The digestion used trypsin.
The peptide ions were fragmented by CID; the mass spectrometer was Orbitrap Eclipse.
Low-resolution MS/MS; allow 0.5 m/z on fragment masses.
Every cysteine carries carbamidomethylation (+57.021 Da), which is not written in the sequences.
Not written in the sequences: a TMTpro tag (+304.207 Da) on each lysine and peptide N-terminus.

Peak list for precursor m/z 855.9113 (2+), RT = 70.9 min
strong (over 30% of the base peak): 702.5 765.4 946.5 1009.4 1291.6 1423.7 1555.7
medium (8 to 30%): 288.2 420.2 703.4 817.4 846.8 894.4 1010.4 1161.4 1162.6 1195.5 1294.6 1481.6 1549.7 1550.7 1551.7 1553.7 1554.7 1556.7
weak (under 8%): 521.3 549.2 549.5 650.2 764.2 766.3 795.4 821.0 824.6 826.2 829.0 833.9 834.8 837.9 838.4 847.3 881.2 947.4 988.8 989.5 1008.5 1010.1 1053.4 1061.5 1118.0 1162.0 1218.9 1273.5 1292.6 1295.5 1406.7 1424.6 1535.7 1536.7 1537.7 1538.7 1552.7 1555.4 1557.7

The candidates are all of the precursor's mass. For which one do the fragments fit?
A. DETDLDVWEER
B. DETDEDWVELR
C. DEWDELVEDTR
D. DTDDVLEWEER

B

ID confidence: firm
Marked peaks: [(288.2, "y2 +LR"), (702.5, "y5 +WVE"), (817.4, "y6 +D"), (946.5, "y7 +E"), (1061.5, "y8 +D"), (1162.6, "y9 +T"), (1291.6, "y10 +E"), (420.2, "b1 +D"), (549.2, "b2 +E"), (650.2, "b3 +T"), (765.4, "b4 +D"), (894.4, "b5 +E"), (1009.4, "b6 +D"), (1195.5, "b7 +W"), (1294.6, "b8 +V"), (1423.7, "b9 +E"), (1536.7, "b10 +L"), (1273.5, "y10-H2O"), (521.3, "a2"), (846.8, "parent-H2O^2+"), (703.4, "y5 M+1"), (766.3, "b4 M+1"), (947.4, "y7 M+1"), (1292.6, "y10 M+1"), (1295.5, "b8 M+1"), (1424.6, "b9 M+1"), (1537.7, "b10 M+1")]